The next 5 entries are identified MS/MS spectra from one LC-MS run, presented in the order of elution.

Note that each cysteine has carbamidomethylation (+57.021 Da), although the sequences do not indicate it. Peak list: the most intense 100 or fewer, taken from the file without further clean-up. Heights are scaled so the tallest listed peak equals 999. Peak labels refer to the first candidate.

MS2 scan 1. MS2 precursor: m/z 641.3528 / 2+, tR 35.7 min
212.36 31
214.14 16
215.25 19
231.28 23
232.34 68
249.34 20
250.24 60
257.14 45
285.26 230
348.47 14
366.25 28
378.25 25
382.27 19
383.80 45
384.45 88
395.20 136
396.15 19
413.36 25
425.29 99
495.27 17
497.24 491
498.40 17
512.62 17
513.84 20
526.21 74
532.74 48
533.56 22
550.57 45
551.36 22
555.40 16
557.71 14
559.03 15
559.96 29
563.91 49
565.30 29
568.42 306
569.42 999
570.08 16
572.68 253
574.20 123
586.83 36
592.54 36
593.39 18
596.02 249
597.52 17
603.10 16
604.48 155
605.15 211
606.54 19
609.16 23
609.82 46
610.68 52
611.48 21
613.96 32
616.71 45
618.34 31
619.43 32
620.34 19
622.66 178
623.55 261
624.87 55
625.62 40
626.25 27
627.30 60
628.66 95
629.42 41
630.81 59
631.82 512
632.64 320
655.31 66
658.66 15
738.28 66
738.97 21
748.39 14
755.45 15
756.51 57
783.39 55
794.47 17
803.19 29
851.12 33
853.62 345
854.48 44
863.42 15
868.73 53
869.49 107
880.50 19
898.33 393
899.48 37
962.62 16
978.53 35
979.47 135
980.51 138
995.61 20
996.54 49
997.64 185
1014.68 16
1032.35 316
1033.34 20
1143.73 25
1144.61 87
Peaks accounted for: 250.24 -> y2 +PK(+6); 384.45 -> y3 +K(+6); 756.51 -> y6 +EQD; 869.49 -> y7 +L; 997.64 -> y8 +Q; 1144.61 -> y9 +F; 572.68 -> y9^2; 285.26 -> b2 +HF; 413.36 -> b3 +Q; 526.21 -> b4 +L; 655.31 -> b5 +E; 783.39 -> b6 +Q; 898.33 -> b7 +D; 1032.35 -> b8 +K(+6); 366.25 -> y3-H2O; 979.47 -> y8-H2O; 980.51 -> y8-NH3; 395.20 -> b3-H2O; 257.14 -> a2; 899.48 -> b7+i; 1033.34 -> b8+i
What it could be:
1. HFQLEQDK(+6)PK(+6)	0.99
Protein match: Fatty acid synthase (Fasn, P19096) | Residues: 1509-1518

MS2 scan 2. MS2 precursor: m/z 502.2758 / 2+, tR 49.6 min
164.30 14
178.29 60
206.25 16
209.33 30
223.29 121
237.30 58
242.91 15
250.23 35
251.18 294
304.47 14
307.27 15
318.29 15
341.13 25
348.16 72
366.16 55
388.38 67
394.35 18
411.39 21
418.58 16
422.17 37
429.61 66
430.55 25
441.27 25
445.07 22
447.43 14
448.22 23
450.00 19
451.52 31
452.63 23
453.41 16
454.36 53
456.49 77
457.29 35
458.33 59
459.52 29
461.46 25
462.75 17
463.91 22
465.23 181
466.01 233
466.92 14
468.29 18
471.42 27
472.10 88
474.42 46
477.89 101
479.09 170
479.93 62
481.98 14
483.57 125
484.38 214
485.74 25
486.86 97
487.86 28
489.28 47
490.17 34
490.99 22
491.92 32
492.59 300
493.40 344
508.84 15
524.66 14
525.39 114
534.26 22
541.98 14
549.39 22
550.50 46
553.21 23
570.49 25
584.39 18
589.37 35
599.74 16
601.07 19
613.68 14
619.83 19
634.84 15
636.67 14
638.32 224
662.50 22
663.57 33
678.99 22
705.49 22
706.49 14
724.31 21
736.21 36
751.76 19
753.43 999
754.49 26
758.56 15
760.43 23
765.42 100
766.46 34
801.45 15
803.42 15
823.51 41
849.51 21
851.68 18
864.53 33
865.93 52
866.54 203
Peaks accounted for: 341.13 -> y2 +CR(+6); 454.36 -> y3 +L; 525.39 -> y4 +A; 638.32 -> y5 +L; 753.43 -> y6 +D; 866.54 -> y7 +L; 251.18 -> b2 +HL; 366.16 -> b3 +D; 479.09 -> b4 +L; 823.51 -> b7 +ALC; 849.51 -> y7-NH3; 348.16 -> b3-H2O; 223.29 -> a2; 493.40 -> precursor-H2O^2; 479.93 -> b4+i; 754.49 -> y6+i
What it could be:
1. HLDLALCR(+6)	0.99
Protein match: Lamina-associated polypeptide 2, isoforms alpha/zeta (Tmpo, Q61033) | Residues: 563-570

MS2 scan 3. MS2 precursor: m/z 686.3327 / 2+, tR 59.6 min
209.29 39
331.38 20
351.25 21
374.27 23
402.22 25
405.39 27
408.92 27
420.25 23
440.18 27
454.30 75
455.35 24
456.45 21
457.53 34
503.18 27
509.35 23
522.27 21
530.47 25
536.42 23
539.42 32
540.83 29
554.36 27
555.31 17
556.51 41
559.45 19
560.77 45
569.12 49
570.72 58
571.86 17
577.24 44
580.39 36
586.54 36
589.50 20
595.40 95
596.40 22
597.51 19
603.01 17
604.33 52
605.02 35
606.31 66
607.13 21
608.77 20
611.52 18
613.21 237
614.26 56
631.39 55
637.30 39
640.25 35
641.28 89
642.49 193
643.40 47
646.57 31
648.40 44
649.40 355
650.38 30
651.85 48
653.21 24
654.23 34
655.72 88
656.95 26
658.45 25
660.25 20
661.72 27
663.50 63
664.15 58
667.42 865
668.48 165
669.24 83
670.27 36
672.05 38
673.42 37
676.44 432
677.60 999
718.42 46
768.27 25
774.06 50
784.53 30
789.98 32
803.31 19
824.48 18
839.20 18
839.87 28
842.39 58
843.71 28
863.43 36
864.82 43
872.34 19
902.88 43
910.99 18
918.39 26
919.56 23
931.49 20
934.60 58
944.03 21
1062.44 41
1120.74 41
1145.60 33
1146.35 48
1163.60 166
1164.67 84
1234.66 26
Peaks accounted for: 454.30 -> y3 +CLR(+6); 863.43 -> y6 +FFD; 934.60 -> y7 +A; 1163.60 -> y9 +TQ; 1234.66 -> y10 +A; 209.29 -> b2 +HA; 509.35 -> b5 +TQA; 918.39 -> b8 +FFD; 1145.60 -> y9-H2O; 420.25 -> b4-H2O; 677.60 -> precursor-H2O^2; 455.35 -> y3+i; 1164.67 -> y9+i
What it could be:
1. HATQAFFDCLR(+6)	0.99
Protein match: Dehydrogenase/reductase SDR family member 7B (Dhrs7b, Q99J47) | Residues: 210-220

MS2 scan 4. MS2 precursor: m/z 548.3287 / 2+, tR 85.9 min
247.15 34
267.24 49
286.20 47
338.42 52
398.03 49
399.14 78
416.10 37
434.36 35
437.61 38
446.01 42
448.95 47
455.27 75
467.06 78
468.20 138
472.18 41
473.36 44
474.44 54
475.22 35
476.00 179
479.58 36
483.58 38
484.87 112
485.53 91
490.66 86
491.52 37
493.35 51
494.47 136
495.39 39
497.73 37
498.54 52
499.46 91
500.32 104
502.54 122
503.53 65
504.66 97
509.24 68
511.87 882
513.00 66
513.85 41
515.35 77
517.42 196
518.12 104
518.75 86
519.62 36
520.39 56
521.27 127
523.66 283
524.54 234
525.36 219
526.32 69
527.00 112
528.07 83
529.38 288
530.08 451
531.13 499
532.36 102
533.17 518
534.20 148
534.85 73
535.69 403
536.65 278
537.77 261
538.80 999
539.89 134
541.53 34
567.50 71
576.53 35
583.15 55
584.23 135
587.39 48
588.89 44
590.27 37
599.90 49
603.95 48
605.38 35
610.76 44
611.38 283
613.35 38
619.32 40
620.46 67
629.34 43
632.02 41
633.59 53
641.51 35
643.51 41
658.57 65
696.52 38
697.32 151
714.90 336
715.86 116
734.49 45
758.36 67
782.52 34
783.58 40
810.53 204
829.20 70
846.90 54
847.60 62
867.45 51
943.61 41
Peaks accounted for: 584.23 -> y5; 697.32 -> y6 +L; 810.53 -> y7 +L; 490.66 -> y9^2 +AV; 286.20 -> b3 +DAV; 399.14 -> b4 +L; 611.38 -> b6 +LV; 758.36 -> b7 +F; 468.20 -> y4-NH3
What it could be:
1. DAVLLVFANK(+6)	0.99

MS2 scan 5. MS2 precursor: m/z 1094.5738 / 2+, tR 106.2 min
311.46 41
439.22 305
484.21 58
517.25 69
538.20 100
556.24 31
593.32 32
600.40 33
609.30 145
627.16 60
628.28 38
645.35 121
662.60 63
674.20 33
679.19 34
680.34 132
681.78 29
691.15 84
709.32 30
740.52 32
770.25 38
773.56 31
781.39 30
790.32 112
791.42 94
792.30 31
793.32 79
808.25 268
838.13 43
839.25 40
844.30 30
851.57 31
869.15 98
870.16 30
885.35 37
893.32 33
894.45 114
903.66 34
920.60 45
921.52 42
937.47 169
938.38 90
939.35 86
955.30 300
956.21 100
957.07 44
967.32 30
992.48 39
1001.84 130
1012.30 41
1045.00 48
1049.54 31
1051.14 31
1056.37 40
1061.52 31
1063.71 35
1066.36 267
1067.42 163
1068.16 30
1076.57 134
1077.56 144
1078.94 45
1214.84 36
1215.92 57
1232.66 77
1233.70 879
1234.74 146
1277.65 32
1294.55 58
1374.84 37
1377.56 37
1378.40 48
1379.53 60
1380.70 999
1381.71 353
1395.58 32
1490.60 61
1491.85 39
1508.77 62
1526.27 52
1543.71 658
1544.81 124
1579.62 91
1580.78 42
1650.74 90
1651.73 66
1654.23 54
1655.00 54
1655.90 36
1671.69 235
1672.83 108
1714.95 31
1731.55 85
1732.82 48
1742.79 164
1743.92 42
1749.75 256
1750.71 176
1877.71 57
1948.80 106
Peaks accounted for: 439.22 -> y5; 538.20 -> y6 +V; 609.30 -> y7 +A; 680.34 -> y8 +A; 793.32 -> y9 +L; 894.45 -> y10 +T; 1233.70 -> y13 +EPL; 1380.70 -> y14 +F; 691.15 -> y14^2; 1543.71 -> y15 +Y; 1671.69 -> y16 +Q; 1742.79 -> y17 +A; 1001.84 -> y19^2 +QM; 1045.00 -> y20^2 +S; 517.25 -> b5; 645.35 -> b6 +Q; 808.25 -> b7 +Y; 955.30 -> b8 +F; 1294.55 -> b11 +EPL; 1395.58 -> b12 +T; 1508.77 -> b13 +L; 1579.62 -> b14 +A; 1650.74 -> b15 +A; 1749.75 -> b16 +V; 1948.80 -> b19 +GAA; 627.16 -> b6-H2O; 790.32 -> b7-H2O; 1066.36 -> b9-H2O; 1277.65 -> b11-NH3; 1377.56 -> b12-H2O; 1490.60 -> b13-H2O; 1732.82 -> b16-NH3; 1056.37 -> a9; 937.47 -> y18^2 or b8-H2O; 956.21 -> b8+i; 1234.74 -> y13+i; 1381.71 -> y14+i; 1544.81 -> y15+i; 1580.78 -> b14+i; 1651.73 -> b15+i; 1672.83 -> y16+i; 1743.92 -> y17+i; 1750.71 -> b16+i
What it could be:
1. VSQMAQYFEPLTLAAVGAASK(+6)	0.99
Protein match: Talin-1 (Tln1, P26039) | Residues: 1731-1751

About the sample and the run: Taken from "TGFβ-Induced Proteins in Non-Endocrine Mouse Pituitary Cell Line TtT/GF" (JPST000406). The analysed material came from Mus musculus. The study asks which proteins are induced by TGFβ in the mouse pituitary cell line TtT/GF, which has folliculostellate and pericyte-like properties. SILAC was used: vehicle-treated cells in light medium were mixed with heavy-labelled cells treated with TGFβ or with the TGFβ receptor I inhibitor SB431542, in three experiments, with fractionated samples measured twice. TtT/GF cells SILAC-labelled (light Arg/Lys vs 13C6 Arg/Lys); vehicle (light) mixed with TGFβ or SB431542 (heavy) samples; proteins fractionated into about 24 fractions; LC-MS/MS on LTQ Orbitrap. Sample conditions: strain: TtT/GF; material: cultured cells; silac mix: vehicle (light) and TGFβ (heavy); fraction: fraction 12. enzyme=trypsin. What were the spectra measured on? LTQ Orbitrap. Low-resolution MS/MS; allow 0.5 m/z on fragment masses.